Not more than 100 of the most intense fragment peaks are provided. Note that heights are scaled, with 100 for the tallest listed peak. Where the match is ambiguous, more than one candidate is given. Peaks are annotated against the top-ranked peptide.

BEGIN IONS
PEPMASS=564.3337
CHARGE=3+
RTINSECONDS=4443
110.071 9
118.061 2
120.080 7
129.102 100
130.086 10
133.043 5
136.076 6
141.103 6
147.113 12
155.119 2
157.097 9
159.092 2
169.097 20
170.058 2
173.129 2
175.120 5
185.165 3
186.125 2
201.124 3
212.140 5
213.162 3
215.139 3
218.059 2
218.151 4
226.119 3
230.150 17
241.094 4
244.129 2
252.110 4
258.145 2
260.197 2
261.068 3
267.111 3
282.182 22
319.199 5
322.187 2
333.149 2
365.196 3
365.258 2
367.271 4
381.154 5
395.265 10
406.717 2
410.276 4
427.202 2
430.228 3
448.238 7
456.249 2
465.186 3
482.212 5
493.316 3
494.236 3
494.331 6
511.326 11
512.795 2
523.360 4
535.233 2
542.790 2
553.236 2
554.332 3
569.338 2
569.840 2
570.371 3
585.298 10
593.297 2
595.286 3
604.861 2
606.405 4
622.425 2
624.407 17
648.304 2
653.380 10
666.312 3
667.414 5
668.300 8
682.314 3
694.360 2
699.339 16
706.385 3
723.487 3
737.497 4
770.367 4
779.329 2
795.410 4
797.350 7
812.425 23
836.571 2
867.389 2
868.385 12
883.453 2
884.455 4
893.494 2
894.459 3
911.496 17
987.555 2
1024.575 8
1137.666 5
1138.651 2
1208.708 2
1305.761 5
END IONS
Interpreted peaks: 110.071 is immonium H, 129.102 is a1, 130.086 is y1-NH3, 141.103 is internal PA-CO, 147.113 is y1, 157.097 is b1, 169.097 is internal PA, 185.165 is internal LV-CO, 201.124 is y2-NH3, 213.162 is internal LV, 218.151 is y2, 230.150 is a2, 252.110 is internal NH, 258.145 is b2, 267.111 is internal HE, 282.182 is internal PAL, 319.199 is y3, 365.196 is internal LNH, 381.154 is internal NHE, 395.265 is internal PALL, 406.717 is y7++, 410.276 is internal KPAL, 430.228 is y4-H2O, 448.238 is y4, 456.249 is y8++, 494.236 is internal LNHE, 494.331 is internal PALLV, 512.795 is y9++, 554.332 is b5, 569.338 is y10++, 569.840 is y10++ 13C, 585.298 is y5, 604.861 is y11++, 653.380 is y12++, 667.414 is b6, 682.314 is y6-NH3, 699.339 is y6, 795.410 is y7-NH3, 812.425 is y7, 893.494 is y8-H2O, 894.459 is y8-NH3, 911.496 is y8, 1024.575 is y9, 1137.666 is y10, 1208.708 is y11, 1305.761 is y12
Suggested sequence: (+43.01)-ITKPALLVLNHETAK - 90%
Theoretical neutral mass: 1689.9778 Da
Precursor mass error: +0.9 ppm
Matched intensity: 67%
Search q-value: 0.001
Residues whose order the peaks leave open: none

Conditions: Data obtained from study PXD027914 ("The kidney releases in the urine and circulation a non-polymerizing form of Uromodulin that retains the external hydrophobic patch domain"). Biological source: Homo sapiens. Conditions of this sample: material: urine; method: Orbitrap Exploris 480, FAIMS 3 compensation voltages, 180 min gradient. The protease here was trypsin. The peptide ions were fragmented by HCD.